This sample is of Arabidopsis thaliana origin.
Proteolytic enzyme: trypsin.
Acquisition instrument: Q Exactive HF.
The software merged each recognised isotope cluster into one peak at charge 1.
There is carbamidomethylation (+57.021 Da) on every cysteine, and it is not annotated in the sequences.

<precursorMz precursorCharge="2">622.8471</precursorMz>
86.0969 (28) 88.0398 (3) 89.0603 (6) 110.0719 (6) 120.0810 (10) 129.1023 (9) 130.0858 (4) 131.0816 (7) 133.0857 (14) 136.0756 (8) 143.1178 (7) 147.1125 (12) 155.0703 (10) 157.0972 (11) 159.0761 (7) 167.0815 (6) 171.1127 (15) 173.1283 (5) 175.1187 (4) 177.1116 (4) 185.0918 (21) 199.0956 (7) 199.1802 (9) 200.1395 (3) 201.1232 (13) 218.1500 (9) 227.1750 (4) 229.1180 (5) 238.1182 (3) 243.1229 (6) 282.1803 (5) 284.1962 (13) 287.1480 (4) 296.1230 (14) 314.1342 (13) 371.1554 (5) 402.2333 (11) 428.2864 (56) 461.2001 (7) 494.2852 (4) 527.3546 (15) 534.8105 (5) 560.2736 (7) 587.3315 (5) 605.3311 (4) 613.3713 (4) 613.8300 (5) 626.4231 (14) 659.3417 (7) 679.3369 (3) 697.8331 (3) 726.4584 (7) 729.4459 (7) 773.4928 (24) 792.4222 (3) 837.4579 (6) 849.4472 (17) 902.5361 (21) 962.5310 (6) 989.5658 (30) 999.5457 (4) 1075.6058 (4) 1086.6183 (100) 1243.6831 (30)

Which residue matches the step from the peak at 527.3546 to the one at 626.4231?
Difference 99.0685, in line with valine (V) (residue mass 99.0684).

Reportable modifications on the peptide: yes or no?
No, nothing to report.

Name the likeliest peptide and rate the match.
1. ASPSEFVVPLAK 0.99

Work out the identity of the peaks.
1086.6183  y10
428.2864  y4
989.5658  y9
86.0969  immonium L/I
773.4928  y7
902.5361  y8
185.0918  internal SP
527.3546  y5
626.4231  y6
296.1230  internal PSE-H2O
201.1232  y2-NH3
314.1342  internal PSE
147.1125  y1
157.0972  internal SP-CO
120.0810  immonium F
129.1023  y1-H2O
218.1500  y2
159.0761  b2
131.0816  a2
461.2001  internal PSEF
560.2736  internal PSEFV
659.3417  internal PSEFVV
167.0815  internal SP-H2O
282.1803  internal PLA
587.3315  y11++
534.8105  y10-H2O++
130.0858  y1-NH3
200.1395  y2-H2O
238.1182  b3-H2O

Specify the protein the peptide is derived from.
Auxin response factor 19 (ARF19, Q8RYC8), residues 270 to 281 (other genes whose proteins hold it: 4).

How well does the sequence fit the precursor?
Error -1.3 ppm vs. calculated m/z 622.8479.